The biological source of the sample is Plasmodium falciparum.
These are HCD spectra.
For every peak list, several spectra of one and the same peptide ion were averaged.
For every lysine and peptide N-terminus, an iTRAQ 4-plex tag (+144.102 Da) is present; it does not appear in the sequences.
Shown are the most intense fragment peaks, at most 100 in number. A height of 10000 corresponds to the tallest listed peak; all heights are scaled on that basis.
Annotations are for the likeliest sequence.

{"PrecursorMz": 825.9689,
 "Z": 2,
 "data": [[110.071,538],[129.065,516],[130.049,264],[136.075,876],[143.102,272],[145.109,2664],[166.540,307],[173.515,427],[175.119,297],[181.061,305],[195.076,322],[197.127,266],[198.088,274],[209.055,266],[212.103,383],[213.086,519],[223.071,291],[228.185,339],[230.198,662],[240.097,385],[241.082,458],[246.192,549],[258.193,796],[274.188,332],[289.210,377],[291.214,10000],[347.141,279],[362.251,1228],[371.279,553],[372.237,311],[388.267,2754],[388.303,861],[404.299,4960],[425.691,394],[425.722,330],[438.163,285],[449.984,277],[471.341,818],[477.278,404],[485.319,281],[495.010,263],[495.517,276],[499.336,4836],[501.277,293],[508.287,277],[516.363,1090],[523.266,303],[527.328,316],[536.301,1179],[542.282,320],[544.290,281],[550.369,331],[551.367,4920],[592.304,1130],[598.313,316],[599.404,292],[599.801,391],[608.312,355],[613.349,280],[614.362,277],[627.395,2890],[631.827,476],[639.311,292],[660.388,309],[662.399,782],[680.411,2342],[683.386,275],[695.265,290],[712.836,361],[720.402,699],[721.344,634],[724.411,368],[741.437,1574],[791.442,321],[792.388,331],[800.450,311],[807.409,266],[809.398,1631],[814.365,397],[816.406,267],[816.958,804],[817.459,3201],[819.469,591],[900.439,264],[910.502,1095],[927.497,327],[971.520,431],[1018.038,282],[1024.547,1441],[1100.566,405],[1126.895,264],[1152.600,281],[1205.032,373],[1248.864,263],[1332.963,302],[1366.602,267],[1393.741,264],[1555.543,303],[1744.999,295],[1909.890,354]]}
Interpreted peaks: 291.21 y1, 404.30 y2, 551.37 y3, 680.41 y4, 910.50 y6, 1024.55 y7, 1152.60 y8, 1393.74 y10, 258.19 b1, 371.28 b2, 499.34 b3, 627.40 b4, 741.44 b5, 971.52 b7, 1100.57 b8, 274.19 y1-NH3, 662.40 y4-H2O, 791.44 y5-H2O, 631.83 y9-H2O²⁺, 724.41 b5-NH3, 230.20 a1, 471.34 a3, 599.40 a4, 816.96 p-H2O²⁺, 817.46 p-NH3²⁺, 145.11 whole tag
Match: ILQQNTEEFIK (prob. 99%)
Formula: C69[13C]6H123N17[15N]2O22
Theoretical neutral mass: 1649.9232 Da
Explained intensity: 59%
Bonds covered: 9 of 10